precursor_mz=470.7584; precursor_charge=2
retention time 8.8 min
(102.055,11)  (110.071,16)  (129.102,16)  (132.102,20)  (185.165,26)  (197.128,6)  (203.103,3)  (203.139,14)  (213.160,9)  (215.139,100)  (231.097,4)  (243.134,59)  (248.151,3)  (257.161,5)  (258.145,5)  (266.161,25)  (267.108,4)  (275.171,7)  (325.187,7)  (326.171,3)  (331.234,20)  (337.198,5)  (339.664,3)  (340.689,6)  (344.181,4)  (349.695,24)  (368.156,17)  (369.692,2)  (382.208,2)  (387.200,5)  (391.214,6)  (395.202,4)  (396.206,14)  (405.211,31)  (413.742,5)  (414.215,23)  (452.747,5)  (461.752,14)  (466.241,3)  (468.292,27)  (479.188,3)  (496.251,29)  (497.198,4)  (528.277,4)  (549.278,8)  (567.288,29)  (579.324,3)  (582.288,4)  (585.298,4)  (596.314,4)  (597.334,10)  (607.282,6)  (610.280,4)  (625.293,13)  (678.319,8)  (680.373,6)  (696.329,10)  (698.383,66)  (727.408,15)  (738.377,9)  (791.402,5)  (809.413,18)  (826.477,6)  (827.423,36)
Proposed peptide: LETEHKAL
Match probability: 99%
Calculated monoisotopic mass: 939.5025 Da
Precursor error: -0.3 ppm
Explained intensity: 75%
From protein: Dolichyl-diphosphooligosaccharide--protein glycosyltransferase subunit 1 (RPN1, P04843)
Location: 519-526
Taxon: Homo sapiens
Measured neutral mass: 939.502 Da
Order taken from the database: none
Matched peaks: imm. E at 102.055 | imm. H at 110.071 | y1 at 132.102 | int ET-28 at 203.103 | y2 at 203.139 | a2 at 215.139 | int ET at 231.097 | b2 at 243.134 | int HK at 266.161 | int EH at 267.108 | b3-18 at 326.171 | y3 at 331.234 | int HKA at 337.198 | y6-18^2+ at 340.689 | b3 at 344.181 | y6^2+ at 349.695 | int TEH at 368.156 | b6^2+ at 369.692 | int EHK at 395.202 | b7-18^2+ at 396.206 | b7^2+ at 405.211 | y7^2+ at 414.215 | precursor-18^2+ at 461.752 | int EHKA at 466.241 | y4 at 468.292 | int TEHK at 496.251 | int ETEH at 497.198 | y5-18 at 579.324 | a5 at 582.288 | y5 at 597.334 | b5 at 610.280 | y6-18 at 680.373 | y6 at 698.383 | b6 at 738.377 | b7-18 at 791.402 | b7 at 809.413 | y7 at 827.423

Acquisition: Source organism: Homo sapiens. The sample: strain: LP-1; material: cell line MHC class I immunopeptides; extract: sequential acetonitrile elution (mix). Undigested sample; no protease applied. Mass spectrometer Q Exactive, fragmentation HCD.